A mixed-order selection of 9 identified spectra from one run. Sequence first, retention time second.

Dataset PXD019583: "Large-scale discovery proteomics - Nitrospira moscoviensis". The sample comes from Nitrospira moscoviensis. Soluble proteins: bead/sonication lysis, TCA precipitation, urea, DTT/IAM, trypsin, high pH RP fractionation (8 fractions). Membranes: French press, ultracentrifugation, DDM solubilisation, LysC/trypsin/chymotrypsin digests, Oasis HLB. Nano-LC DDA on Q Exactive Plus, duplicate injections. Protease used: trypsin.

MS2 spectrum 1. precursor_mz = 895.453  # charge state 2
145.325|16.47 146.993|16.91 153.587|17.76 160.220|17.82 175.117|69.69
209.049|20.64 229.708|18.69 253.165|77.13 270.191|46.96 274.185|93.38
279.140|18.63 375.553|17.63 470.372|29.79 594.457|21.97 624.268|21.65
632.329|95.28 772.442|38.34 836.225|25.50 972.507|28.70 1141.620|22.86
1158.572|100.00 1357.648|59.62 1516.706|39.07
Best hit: IRYPIEAEADQTEVR
Match probability: 99%
Peak annotations:
b10	1158.57
y5	632.33
y2	274.19
b2-NH3	253.17
y1	175.12
y12	1357.65
b2	270.19
b13	1516.71
b6	772.44
b8	972.51
RT (min): 46.1

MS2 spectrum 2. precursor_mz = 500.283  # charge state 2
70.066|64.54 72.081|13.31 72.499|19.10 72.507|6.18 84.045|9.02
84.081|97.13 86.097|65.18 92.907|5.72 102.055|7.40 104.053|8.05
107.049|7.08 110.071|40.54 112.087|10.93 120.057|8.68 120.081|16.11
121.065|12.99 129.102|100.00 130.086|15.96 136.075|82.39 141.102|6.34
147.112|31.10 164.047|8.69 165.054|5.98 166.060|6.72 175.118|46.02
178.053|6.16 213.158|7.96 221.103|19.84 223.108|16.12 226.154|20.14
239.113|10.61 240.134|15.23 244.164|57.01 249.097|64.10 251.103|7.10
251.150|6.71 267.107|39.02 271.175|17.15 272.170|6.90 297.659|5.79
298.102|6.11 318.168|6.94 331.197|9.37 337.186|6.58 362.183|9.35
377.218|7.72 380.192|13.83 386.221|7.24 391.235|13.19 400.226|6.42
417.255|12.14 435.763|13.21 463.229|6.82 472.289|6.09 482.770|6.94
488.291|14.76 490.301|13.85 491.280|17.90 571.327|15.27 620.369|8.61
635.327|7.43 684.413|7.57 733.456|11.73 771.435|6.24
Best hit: EHLTKFPK
Match probability: 99%
Peak annotations:
y1-H2O	129.10
imm(K-NH3)	84.08
imm(L/I)	86.10
imm(P)	70.07
b2-H2O	249.10
y2	244.16
imm(H)	110.07
b2	267.11
y1	147.11
y2-H2O	226.15
precursor-H2O++	491.28
imm(F)	120.08
y1-NH3	130.09
internal-LTKF	490.30
b3	380.19
y7++	435.76
y3	391.24
y6	733.46
a2	239.11
b3-H2O	362.18
imm(E-H2O)	84.05
y5	620.37
internal-TKF	377.22
a1	102.06
b4-H2O	463.23
internal-HL	251.15
RT (min): 10.9

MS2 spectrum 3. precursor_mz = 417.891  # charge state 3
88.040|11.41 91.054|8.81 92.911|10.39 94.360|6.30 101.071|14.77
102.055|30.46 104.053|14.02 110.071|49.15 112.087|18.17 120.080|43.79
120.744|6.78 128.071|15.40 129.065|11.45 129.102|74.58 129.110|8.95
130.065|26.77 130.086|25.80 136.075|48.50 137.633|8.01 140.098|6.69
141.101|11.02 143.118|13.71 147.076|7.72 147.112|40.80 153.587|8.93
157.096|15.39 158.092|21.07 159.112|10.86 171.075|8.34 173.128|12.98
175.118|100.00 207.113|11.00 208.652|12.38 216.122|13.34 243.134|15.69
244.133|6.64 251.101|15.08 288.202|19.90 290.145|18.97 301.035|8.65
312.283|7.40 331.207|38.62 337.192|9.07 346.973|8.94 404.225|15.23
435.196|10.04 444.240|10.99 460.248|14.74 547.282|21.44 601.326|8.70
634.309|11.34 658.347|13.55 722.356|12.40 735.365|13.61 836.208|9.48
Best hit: KQFITSSEGVR
Match probability: 99%
Peak annotations:
y1	175.12
b2-H2O++	120.08
y3	331.21
imm(E)	102.06
y5	547.28
y1-NH3	158.09
imm(R-NH3)	112.09
b3	404.23
imm(Q)	101.07
y4	460.25
y7	735.37
y6	634.31
b5-NH3	601.33
RT (min): 21.1

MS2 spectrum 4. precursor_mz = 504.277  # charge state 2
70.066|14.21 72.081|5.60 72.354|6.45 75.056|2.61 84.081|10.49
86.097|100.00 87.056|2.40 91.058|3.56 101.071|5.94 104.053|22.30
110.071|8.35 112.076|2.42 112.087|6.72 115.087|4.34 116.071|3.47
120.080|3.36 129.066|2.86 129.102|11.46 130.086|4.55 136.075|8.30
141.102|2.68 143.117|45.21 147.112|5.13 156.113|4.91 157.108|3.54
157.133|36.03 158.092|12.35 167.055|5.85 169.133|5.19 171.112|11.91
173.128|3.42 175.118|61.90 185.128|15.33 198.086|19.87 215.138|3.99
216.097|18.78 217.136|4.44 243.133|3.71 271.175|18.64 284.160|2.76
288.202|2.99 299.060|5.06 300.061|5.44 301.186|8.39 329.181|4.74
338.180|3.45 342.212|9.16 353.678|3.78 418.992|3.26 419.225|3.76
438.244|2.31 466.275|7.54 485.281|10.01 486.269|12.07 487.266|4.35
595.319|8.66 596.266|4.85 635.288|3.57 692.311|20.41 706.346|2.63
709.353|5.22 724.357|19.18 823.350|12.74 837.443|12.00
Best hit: GIIEEYRK
Match probability: 99%
Peak annotations:
imm(L/I)	86.10
a2	143.12
y5	724.36
y6	837.44
b2	171.11
y1-H2O	129.10
imm(K-NH3)	84.08
y4	595.32
imm(Y)	136.08
y3	466.28
imm(R-NH3)	112.09
y1	147.11
y1-NH3	130.09
y5-H2O++	353.68
y6++	419.23
y5-H2O	706.35
RT (min): 23.2

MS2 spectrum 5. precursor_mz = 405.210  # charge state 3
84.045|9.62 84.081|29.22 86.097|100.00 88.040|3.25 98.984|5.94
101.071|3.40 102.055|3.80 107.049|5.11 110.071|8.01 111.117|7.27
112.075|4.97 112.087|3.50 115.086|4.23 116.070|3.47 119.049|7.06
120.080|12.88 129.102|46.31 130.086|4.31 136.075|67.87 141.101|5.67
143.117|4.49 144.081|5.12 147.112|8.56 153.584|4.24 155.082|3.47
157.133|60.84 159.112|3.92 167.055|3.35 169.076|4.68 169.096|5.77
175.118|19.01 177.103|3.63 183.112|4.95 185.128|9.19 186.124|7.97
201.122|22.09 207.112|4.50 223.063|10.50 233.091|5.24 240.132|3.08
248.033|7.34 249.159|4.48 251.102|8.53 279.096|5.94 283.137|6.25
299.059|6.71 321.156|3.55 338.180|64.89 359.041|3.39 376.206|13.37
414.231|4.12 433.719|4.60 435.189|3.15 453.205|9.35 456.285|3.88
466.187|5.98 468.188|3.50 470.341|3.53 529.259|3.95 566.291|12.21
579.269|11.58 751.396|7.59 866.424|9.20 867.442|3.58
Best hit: ALYDGKLDYR
Match probability: 99%
Peak annotations:
imm(L/I)	86.10
imm(Y)	136.08
y2	338.18
a2	157.13
imm(K-NH3)	84.08
y1	175.12
y6++	376.21
y4	566.29
y3	453.21
y7	866.42
b2	185.13
internal-YD-CO	251.10
internal-GK	186.12
y6	751.40
internal-YD	279.10
y7++	433.72
internal-DGKL	414.23
y2-NH3	321.16
imm(R-NH3)	112.09
imm(D)	88.04
y3-H2O	435.19
RT (min): 42.6

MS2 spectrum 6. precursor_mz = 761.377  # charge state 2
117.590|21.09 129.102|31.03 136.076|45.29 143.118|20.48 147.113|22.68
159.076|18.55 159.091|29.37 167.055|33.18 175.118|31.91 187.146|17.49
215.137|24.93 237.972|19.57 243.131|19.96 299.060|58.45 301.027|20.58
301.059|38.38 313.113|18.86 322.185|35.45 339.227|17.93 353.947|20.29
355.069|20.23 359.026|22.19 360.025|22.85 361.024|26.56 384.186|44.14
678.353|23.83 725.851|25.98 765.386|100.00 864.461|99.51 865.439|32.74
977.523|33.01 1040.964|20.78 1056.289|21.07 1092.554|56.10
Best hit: EGSGVDIVSGGELFR
Match probability: 99%
Peak annotations:
y7	765.39
y8	864.46
y10	1092.55
y2	322.19
y9	977.52
y1	175.12
y6	678.35
b4-H2O	313.11
a2	159.08
RT (min): 71.4

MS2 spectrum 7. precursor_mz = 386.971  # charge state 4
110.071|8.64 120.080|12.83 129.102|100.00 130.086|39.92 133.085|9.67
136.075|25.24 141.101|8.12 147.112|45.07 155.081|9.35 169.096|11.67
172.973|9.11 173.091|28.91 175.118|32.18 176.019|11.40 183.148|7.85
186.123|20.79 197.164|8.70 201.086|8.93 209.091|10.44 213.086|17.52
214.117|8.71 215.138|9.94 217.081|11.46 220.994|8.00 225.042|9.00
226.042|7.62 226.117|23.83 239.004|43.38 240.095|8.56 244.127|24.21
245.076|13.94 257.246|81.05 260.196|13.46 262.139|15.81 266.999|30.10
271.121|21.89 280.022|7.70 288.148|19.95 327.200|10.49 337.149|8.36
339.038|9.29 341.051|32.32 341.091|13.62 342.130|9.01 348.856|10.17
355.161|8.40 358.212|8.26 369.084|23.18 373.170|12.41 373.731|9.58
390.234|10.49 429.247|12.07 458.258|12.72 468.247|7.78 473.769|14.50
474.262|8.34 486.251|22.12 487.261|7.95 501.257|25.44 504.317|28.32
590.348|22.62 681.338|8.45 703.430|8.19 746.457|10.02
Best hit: KDEILAENKPFIK
Match probability: 99%
Peak annotations:
y1-H2O	129.10
y1	147.11
y1-NH3	130.09
y4	504.32
b2	244.13
b2-H2O	226.12
b4	486.25
y8++	473.77
y2	260.20
imm(F)	120.08
a4	458.26
b3	373.17
y7-H2O++	429.25
y3-NH3	390.23
y6	746.46
y6++	373.73
b3-H2O	355.16
internal-PFI	358.21
internal-NKPF	487.26
b4-H2O	468.25
RT (min): 35.1

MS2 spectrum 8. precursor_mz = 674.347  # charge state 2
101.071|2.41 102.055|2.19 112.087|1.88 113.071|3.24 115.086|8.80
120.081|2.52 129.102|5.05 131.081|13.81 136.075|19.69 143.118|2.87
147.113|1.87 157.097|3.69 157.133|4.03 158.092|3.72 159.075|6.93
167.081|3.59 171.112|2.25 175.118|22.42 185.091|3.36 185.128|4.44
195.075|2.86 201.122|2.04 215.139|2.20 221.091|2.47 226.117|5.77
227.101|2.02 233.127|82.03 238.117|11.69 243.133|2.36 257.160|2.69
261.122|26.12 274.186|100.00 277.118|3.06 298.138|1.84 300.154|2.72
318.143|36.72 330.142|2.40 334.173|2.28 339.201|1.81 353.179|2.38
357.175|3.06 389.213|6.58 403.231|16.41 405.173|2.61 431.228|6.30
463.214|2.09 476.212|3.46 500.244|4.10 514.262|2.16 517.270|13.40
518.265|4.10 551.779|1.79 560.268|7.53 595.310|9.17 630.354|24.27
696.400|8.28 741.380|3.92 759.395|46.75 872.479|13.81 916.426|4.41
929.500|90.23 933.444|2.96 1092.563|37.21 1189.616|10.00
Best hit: ASPYGIEIQDVR
Match probability: 99%
Peak annotations:
y2	274.19
y8	929.50
internal-PY-CO	233.13
y6	759.40
y9	1092.56
internal-PYG	318.14
internal-PY	261.12
y5	630.35
y1	175.12
imm(Y)	136.08
a2	131.08
y7	872.48
y4	517.27
b3-H2O	238.12
y10	1189.62
y10++	595.31
internal-PYGIE	560.27
b2	159.08
y3	389.21
internal-PYGI	431.23
y4-NH3	500.24
y6-H2O	741.38
y1-NH3	158.09
internal-SP-CO	157.10
internal-SP-H2O	167.08
b5	476.21
internal-SP	185.09
internal-IQD	357.18
internal-GI-CO	143.12
internal-GIE	300.15
y2-NH3	257.16
internal-SPYG	405.17
internal-YG	221.09
imm(Q)	101.07
internal-IE	243.13
internal-YGI	334.17
internal-GI	171.11
internal-IE-CO	215.14
imm(E)	102.06
internal-YGIE	463.21
imm(R-NH3)	112.09
RT (min): 56.7

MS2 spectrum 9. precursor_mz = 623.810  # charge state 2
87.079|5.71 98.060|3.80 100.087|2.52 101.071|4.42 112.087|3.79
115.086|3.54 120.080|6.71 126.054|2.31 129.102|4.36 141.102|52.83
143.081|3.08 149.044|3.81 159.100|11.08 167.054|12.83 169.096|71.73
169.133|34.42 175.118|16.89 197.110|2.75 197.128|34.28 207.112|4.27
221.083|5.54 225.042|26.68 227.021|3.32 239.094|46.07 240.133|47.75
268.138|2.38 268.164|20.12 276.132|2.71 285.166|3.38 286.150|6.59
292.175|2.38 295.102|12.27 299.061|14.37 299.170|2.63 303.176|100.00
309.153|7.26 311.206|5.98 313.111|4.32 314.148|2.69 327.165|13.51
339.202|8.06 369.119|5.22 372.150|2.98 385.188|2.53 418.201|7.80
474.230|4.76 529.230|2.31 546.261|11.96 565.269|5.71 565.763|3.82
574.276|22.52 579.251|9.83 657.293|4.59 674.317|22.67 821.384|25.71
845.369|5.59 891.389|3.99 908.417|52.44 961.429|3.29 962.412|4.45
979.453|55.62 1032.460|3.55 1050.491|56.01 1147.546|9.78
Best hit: VPAASFQQDQR
Match probability: 99%
Peak annotations:
y2	303.18
internal-PA	169.10
y9	1050.49
y8	979.45
internal-PA-CO	141.10
y7	908.42
internal-PAA	240.13
a2	169.13
b2	197.13
y6	821.38
y5	674.32
y10++	574.28
b3	268.16
y1	175.12
internal-PAAS	327.17
y4	546.26
y10	1147.55
b4	339.20
y3	418.20
imm(F)	120.08
y2-NH3	286.15
a4	311.21
y10-H2O++	565.27
internal-PAASF	474.23
y5-NH3	657.29
imm(Q)	101.07
y7-NH3	891.39
y10-NH3++	565.76
imm(R-NH3)	112.09
internal-AA-CO	115.09
y2-H2O	285.17
internal-AA	143.08
internal-QQD	372.15
internal-FQ	276.13
y4-NH3	529.23
RT (min): 26.0